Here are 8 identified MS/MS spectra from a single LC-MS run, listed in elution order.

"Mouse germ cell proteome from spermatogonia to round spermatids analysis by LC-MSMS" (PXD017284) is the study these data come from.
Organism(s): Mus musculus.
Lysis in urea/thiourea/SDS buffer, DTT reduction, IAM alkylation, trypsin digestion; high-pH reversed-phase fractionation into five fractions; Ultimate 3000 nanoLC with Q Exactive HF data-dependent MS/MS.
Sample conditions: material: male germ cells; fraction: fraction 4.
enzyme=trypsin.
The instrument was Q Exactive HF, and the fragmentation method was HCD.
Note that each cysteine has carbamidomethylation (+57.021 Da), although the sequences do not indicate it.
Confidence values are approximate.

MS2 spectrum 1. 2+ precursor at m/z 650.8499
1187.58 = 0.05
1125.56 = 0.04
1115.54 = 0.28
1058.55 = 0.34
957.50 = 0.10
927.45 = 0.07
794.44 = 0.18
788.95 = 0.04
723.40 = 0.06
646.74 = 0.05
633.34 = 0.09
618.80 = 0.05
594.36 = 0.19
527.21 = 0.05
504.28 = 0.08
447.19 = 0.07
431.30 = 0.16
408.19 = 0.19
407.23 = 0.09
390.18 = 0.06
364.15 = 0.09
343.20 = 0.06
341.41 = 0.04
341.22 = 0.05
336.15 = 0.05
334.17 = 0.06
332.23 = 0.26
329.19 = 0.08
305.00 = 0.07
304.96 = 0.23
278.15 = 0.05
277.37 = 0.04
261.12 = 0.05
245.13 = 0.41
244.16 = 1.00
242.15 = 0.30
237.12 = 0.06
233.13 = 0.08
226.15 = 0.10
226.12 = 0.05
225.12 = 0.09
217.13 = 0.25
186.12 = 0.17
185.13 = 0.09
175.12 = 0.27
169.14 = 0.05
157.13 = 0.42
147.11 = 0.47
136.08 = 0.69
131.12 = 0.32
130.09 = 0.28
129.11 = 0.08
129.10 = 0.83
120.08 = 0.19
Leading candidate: IQTYAEYVGKK picked at isotope +1
Est. probability: 99%
Chemical formula: C60H94N14O18
Explained intensity: 44%
Bonds covered: 8 of 10
From protein: Poly(A)-specific ribonuclease PARN (Parn, Q8VDG3)
Location: 499-509
Organism: Mus musculus
Order not shown by the fragments: I1-Q2, G9-K10
Annotation: y1-H2O = 129.10; y1-NH3 = 130.09; immonium Y = 136.08; y1 = 147.11; b2-NH3 = 225.12; b2 = 242.15; y3 = 332.23; int. TYA = 336.15; b3 = 343.20; int. YAE = 364.15; y4 = 431.30; int. YAEY = 527.21; y5 = 594.36; y6 = 723.40; y7 = 794.44; y8 = 957.50; y9 = 1058.55

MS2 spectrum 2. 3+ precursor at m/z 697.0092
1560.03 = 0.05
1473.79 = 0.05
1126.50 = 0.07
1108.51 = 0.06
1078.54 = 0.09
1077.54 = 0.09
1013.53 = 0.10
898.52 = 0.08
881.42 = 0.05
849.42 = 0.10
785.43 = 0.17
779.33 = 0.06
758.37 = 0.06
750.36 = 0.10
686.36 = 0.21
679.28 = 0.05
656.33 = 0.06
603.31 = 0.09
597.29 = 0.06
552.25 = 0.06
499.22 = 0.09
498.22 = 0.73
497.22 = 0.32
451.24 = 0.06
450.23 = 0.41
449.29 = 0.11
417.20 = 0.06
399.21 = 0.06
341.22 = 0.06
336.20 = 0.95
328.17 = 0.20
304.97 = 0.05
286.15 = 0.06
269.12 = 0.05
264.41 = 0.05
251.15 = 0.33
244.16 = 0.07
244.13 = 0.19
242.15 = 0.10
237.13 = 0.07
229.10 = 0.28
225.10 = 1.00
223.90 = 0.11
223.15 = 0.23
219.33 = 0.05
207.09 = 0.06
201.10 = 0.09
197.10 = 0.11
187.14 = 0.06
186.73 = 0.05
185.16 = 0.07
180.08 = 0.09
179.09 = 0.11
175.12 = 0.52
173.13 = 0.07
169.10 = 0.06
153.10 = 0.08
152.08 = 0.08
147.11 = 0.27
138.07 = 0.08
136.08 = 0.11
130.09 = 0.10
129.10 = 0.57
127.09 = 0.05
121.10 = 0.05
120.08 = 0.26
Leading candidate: HSPMVASSTLDIVM[Oxidation]ANKDR picked at isotope +1
Est. probability: 90%
Chemical formula: C86H146N26O30S2
Explained intensity: 30%
Bonds covered: 8 of 18
From protein: Ribonucleoside-diphosphate reductase large subunit (Rrm1, P07742)
Location: 112-130
Organism: Mus musculus
Order not shown by the fragments: H1-S2, P3-V5, A6-L10, A15-D18
Annotation: y1 = 175.12; a2 = 197.10; b2-H2O = 207.09; b2 = 225.10; int. PMV = 328.17; int. PMVA = 399.21; int. STLD = 417.20; b5 = 552.25; y5 = 603.31; y6-CH4SO = 686.36; y6 = 750.36; y7-CH4SO = 785.43; y7 = 849.42; y9-CH4SO = 1013.53; y9 = 1077.54; y9 isotope = 1078.54; b11-H2O = 1108.51; b11 = 1126.50

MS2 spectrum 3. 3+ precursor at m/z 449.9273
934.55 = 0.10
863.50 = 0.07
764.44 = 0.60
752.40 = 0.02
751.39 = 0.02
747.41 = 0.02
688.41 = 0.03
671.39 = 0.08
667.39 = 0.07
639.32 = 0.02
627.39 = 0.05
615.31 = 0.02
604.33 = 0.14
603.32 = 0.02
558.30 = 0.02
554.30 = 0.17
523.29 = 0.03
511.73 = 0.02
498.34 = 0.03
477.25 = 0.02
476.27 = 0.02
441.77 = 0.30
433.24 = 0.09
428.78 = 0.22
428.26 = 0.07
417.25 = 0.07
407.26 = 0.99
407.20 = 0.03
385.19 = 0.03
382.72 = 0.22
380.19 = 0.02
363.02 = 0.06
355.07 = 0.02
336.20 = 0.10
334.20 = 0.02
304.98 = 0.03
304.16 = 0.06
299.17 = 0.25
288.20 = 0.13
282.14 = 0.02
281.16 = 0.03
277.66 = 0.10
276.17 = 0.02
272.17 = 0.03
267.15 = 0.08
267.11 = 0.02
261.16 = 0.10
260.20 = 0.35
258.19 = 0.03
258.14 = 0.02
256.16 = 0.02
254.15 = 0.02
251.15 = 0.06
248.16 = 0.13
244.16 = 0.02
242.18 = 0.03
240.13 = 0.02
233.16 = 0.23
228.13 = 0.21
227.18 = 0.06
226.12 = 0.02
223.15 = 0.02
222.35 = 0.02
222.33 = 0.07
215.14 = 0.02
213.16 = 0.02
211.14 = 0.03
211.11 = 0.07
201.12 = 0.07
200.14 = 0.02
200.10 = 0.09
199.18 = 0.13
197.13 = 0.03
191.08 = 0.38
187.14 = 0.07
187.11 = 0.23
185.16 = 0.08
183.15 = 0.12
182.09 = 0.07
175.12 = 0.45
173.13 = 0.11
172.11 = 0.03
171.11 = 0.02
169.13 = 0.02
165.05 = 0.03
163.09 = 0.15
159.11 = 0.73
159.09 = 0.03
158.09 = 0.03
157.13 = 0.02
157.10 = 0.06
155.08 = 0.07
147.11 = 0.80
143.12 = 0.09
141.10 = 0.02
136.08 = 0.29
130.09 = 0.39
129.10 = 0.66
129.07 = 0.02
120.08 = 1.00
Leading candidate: SVVQAVPLHELR
Est. probability: 99%
Chemical formula: C60H102N18O17
Explained intensity: 26%
Bonds covered: 9 of 11
From protein: 26S proteasome non-ATPase regulatory subunit 5 (Psmd5, Q8BJY1)
Location: 27-38
Organism: Mus musculus
Peptide ends: one end was not made by the enzyme
Order not shown by the fragments: S1-V2, V3-Q4
Annotation: y1-NH3 = 158.09; a2 = 159.11; y1 = 175.12; b2 = 187.11; y4^2 = 277.66; y2 = 288.20; int. VQA = 299.17; y5^2 = 334.20; int. LHE = 380.19; y6^2 = 382.72; y3 = 417.25; y9-NH3^2 = 523.29; y4 = 554.30; y5 = 667.39; y6-NH3 = 747.41; y6 = 764.44; y7 = 863.50; y8 = 934.55

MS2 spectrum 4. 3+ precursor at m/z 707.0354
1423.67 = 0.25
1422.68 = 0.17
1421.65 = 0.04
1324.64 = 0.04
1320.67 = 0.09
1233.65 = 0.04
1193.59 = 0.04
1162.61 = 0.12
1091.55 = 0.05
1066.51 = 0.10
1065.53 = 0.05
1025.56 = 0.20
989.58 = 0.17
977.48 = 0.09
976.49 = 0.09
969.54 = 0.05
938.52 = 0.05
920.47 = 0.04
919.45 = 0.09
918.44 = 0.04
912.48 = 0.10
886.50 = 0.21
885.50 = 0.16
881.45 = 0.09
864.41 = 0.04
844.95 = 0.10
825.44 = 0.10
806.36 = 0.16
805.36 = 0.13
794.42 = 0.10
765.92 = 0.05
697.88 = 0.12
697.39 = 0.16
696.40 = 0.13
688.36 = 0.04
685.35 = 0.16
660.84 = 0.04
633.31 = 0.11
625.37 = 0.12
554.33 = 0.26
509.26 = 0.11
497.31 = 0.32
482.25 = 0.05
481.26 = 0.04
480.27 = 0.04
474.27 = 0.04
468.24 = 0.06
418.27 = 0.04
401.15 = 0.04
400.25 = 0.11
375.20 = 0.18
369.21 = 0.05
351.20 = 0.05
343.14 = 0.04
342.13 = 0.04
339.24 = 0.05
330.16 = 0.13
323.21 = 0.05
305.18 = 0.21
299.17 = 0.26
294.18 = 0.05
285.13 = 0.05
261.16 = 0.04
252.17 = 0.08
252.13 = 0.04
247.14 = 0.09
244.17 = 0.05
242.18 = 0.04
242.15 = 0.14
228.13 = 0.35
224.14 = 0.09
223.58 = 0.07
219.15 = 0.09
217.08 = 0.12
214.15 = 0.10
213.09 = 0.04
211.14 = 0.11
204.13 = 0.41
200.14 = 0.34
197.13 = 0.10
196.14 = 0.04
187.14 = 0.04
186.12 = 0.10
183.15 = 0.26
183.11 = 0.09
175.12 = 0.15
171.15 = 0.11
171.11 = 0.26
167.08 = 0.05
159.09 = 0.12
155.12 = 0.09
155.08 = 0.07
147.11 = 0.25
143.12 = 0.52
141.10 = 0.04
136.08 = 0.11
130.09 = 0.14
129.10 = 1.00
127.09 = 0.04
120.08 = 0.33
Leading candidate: GLQMTGPISAHSLEAAGPPVGK picked at isotope +1
Est. probability: 99%
Chemical formula: C92H152N26O29S
Explained intensity: 45%
Bonds covered: 18 of 21
From protein: GATOR1 complex protein DEPDC5 (Depdc5, P61460)
Location: 1004-1025
Organism: Mus musculus
Order not shown by the fragments: G1-L2, P7-I8, P19-V20
Annotation: y1-H2O = 129.10; y1-NH3 = 130.09; a2 = 143.12; y1 = 147.11; b2 = 171.11; y2-H2O = 186.12; y2 = 204.13; int. GPP = 252.13; int. PPV = 294.18; b3 = 299.17; int. SLE = 330.16; int. GPPV = 351.20; int. TGPI = 369.21; y4 = 400.25; y5 = 497.31; y6 = 554.33; y7 = 625.37; y8 = 696.40; y16^2 = 765.92; y17^2 = 794.42; y9 = 825.44; y18^2 = 844.95; y10 = 938.52; b21-H2O^2 = 977.48; y11 = 1025.56; y12 = 1162.61; y13 = 1233.65; y14 = 1320.67; b14 = 1422.68; b14 isotope = 1423.67

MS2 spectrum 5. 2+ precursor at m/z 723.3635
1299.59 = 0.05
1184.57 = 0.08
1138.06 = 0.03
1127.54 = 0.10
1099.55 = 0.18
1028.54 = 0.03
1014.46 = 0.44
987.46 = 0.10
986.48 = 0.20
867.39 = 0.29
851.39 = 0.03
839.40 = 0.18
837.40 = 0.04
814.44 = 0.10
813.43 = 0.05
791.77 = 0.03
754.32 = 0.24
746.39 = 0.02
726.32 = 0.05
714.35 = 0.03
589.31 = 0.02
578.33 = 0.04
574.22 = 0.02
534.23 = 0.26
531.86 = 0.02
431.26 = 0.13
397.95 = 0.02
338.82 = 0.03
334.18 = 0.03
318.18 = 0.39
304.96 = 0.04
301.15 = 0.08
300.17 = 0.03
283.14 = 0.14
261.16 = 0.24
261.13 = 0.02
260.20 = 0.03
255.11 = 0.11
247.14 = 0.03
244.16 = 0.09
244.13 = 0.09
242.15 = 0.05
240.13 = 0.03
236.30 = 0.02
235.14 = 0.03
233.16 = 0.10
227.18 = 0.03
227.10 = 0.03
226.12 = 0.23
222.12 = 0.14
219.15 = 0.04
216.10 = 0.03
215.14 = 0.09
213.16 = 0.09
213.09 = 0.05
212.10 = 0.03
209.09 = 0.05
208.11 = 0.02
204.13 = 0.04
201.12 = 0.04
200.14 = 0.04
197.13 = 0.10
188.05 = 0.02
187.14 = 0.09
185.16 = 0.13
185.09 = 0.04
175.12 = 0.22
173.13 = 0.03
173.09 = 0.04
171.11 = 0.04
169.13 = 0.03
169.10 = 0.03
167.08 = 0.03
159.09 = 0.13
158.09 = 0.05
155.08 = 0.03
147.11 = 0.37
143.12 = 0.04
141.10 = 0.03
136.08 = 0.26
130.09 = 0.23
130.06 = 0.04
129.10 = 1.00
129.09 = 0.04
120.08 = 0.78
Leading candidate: DRFDGYIFIGNK picked at isotope +1
Est. probability: 99%
Chemical formula: C67H97N17O19
Explained intensity: 63%
Bonds covered: 7 of 11
Order not shown by the fragments: D1-D4, G5-Y6
Annotation: immonium F = 120.08; y1-H2O = 129.10; y1-NH3 = 130.09; immonium Y = 136.08; int. IG-CO = 143.12; y1 = 147.11; int. IG = 171.11; y2-NH3 = 244.13; b2-NH3 = 255.11; y2 = 261.16; y3-H2O = 300.17; y3-NH3 = 301.15; y3 = 318.18; int. GYI = 334.18; y4 = 431.26; b4 = 534.23; b5-NH3 = 574.22; y5 = 578.33; precursor-NH3^2 = 714.35; a6 = 726.32; b6 = 754.32; a7 = 839.40; b7 = 867.39; b8 = 1014.46; a9 = 1099.55; b9 = 1127.54; b10 = 1184.57

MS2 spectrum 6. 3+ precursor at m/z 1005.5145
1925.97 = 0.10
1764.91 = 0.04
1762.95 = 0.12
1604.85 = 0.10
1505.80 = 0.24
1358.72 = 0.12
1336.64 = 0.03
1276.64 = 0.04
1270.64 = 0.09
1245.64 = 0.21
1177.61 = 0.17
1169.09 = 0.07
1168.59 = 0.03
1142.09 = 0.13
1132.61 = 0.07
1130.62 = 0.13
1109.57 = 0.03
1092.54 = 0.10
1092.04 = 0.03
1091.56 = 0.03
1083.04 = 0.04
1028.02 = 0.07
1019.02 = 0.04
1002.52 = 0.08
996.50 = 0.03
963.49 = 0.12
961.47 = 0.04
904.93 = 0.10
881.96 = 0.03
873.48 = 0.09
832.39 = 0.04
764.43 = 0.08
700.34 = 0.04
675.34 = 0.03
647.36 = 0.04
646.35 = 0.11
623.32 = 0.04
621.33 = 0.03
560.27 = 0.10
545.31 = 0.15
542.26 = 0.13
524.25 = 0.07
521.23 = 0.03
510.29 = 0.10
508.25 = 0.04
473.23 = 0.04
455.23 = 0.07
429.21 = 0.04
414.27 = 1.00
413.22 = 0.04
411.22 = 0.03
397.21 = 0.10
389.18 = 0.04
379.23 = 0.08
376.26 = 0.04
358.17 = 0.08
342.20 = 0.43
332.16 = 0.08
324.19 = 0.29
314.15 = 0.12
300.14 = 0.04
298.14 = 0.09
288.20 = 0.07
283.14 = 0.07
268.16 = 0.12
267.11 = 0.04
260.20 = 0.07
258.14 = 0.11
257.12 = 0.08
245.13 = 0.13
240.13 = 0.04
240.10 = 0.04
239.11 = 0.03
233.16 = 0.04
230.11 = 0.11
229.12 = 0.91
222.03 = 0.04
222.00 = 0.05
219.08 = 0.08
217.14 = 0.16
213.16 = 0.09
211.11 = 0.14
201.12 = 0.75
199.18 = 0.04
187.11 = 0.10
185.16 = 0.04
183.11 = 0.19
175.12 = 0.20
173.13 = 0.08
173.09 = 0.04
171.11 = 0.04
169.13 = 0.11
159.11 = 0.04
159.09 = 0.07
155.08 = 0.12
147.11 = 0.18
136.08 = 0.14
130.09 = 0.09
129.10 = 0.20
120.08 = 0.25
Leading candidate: EVLMSVATQQYGTVFIDKENLTMPGLK picked at isotope +2
Est. probability: 99%
Chemical formula: C134H218N32O42S2
Explained intensity: 76%
Bonds covered: 22 of 26
From protein: Trafficking protein particle complex subunit 12 (Trappc12, Q8K2L8)
Location: 380-406
Organism: Mus musculus
Order not shown by the fragments: E1-V2, G12-T13, N20-L21
Annotation: immonium F = 120.08; y1-H2O = 129.10; y1-NH3 = 130.09; immonium Y = 136.08; y1 = 147.11; int. PG = 155.08; y3^2 = 159.11; int. VA = 171.11; int. AT = 173.09; int. VL-CO = 185.16; int. SV = 187.11; a2 = 201.12; b2-H2O = 211.11; int. VL = 213.16; int. LM-CO = 217.14; int. MS = 219.08; b2 = 229.12; int. KE-H2O = 240.13; int. LM = 245.13; int. QQ = 257.12; int. KE = 258.14; y2 = 260.20; int. PGL = 268.16; int. LMS-H2O = 314.15; b3-H2O = 324.19; int. LMS = 332.16; b3 = 342.20; int. TQQ = 358.17; int. MSVA = 389.18; y4 = 414.27; int. ATQQ = 429.21; b4-H2O = 455.23; b4 = 473.23; int. TQQY = 521.23; b5-H2O = 542.26; y5 = 545.31; b5 = 560.27; y11^2 = 623.32; y6 = 646.35; y8 = 873.48; y16^2 = 881.96; y17^2 = 963.49; y9 = 1002.52; y18-NH3^2 = 1019.02; y19-NH3^2 = 1083.04; y19^2 = 1091.56; y10 = 1130.62; y20^2 = 1142.09; y21-H2O^2 = 1168.59; y21-NH3^2 = 1169.09; y21^2 = 1177.61; y11 = 1245.64; y23^2 = 1270.64; y12 = 1358.72; y13 = 1505.80; y14 = 1604.85; y16 = 1762.95; y17 = 1925.97

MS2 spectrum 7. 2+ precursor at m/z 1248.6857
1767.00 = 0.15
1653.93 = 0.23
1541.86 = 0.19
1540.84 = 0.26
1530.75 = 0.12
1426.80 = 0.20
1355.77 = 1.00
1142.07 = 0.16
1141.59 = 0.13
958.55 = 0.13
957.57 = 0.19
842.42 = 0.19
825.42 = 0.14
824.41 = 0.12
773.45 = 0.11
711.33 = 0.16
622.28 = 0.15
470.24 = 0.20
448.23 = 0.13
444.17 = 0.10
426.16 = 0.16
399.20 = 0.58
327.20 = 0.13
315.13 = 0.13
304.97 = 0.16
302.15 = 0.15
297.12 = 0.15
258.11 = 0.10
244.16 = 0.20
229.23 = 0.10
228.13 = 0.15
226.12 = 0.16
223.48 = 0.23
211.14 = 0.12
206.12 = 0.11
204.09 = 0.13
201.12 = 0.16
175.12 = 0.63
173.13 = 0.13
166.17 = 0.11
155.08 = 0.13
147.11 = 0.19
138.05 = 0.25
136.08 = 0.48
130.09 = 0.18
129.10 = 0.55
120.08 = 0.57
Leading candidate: EGQELTALLNAPHIQALLLAHDK picked at isotope +1
Est. probability: 90%
Chemical formula: C111H183N31O34
Explained intensity: 46%
Bonds covered: 10 of 22
From protein: Protein PALS1 (Pals1, Q9JLB2)
Location: 204-226
Organism: Mus musculus
Order not shown by the fragments: E1-Q3, L5-A7, P12-L19, H21-D22
Annotation: y1-H2O = 129.10; y1-NH3 = 130.09; y1 = 147.11; b3-H2O = 297.12; b3 = 315.13; y3 = 399.20; b4-H2O = 426.16; b4 = 444.17; y4 = 470.24; b7-H2O = 711.33; b8-H2O = 824.41; b8-H2O isotope = 825.42; b8 = 842.42; y12 = 1355.77; y13 = 1426.80; y14 = 1540.84; y15 = 1653.93; y16 = 1767.00

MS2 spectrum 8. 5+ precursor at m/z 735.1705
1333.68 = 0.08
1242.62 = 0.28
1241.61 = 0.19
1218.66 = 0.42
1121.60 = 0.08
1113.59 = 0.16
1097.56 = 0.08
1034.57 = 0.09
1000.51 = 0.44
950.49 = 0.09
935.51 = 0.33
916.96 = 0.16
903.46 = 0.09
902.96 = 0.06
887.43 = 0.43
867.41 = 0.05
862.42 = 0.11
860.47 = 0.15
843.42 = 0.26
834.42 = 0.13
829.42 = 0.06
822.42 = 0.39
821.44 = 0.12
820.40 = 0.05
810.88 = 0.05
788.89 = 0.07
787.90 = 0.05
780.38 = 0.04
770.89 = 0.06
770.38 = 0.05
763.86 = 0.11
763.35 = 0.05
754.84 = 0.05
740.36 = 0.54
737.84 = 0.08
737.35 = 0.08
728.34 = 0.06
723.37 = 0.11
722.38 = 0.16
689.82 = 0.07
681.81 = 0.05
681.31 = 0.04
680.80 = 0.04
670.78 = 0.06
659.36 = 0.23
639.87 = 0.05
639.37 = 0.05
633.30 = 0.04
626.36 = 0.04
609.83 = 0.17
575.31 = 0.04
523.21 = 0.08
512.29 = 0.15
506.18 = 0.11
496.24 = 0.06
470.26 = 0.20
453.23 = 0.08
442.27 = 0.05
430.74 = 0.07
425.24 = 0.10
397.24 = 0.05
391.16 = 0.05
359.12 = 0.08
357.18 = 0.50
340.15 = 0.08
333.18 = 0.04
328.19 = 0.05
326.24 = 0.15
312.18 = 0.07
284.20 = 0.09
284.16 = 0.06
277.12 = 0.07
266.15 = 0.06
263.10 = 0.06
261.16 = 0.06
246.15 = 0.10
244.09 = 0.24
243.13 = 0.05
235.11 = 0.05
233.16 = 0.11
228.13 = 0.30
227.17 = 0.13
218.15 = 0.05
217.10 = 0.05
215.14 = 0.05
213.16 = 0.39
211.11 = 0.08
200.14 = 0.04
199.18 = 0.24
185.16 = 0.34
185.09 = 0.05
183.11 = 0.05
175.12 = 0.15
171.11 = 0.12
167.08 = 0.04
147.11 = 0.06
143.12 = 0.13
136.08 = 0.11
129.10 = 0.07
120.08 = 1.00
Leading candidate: VLIVDWDVHHGQGTQFIFDQDPSVLYFSIHR picked at isotope +3
Est. probability: 99%
Chemical formula: C171H246N44O47
Explained intensity: 41%
Bonds covered: 16 of 30
From protein: Protein deacetylase HDAC6 (Hdac6, Q9Z2V5)
Location: 246-276
Organism: Mus musculus
Order not shown by the fragments: V1-L2, V4-Q15, D19-Q20, S28-I29
Annotation: immonium F = 120.08; immonium Y = 136.08; y1 = 175.12; a2 = 185.16; b2 = 213.16; int. PSV-H2O = 266.15; int. PSV = 284.16; y2 = 312.18; b3 = 326.24; int. IVD = 328.19; int. DQD = 359.12; int. PSVL = 397.24; int. FDQD = 506.18; y4 = 512.29; y10^2 = 609.83; y5 = 659.36; b14-H2O^2 = 770.38; b14-H2O^2 isotope = 770.89; y13^2 = 788.89; y6 = 822.42; b15-H2O^2 = 834.42; b15^2 = 843.42; y14^2 = 862.42; b16^2 = 916.96; y7 = 935.51; y8 = 1034.57; y9 = 1121.60; y10 = 1218.66; y11 = 1333.68